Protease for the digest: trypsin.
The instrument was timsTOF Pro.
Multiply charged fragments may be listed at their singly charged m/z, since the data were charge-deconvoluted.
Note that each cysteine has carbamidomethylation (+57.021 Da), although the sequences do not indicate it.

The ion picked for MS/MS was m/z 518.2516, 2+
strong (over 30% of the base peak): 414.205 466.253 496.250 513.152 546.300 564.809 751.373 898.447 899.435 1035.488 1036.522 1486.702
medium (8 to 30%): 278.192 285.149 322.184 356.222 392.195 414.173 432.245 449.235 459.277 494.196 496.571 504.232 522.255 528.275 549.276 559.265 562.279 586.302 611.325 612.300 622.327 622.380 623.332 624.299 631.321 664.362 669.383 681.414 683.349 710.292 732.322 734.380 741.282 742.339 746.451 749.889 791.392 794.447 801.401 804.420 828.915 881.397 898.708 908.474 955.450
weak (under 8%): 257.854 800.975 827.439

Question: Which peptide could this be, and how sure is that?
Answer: HFESNVFR
Estimated confidence: strong, 95%
Next best: none in contention

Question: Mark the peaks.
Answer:
322.184  y2
414.173  b3
622.327  y5
751.373  y6
881.397  y7-NH3
898.447  y7
1035.488  parent

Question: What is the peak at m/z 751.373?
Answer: m/z 751.373 is labelled y6, which refers to the last 6 residues (ESNVFR), charge 1+.

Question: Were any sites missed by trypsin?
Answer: No missed cleavages.

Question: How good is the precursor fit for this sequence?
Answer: The mass error is -4.6 ppm, as the calculated m/z is 518.2540.

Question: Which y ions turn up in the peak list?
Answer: y2, y5, y6 and y7.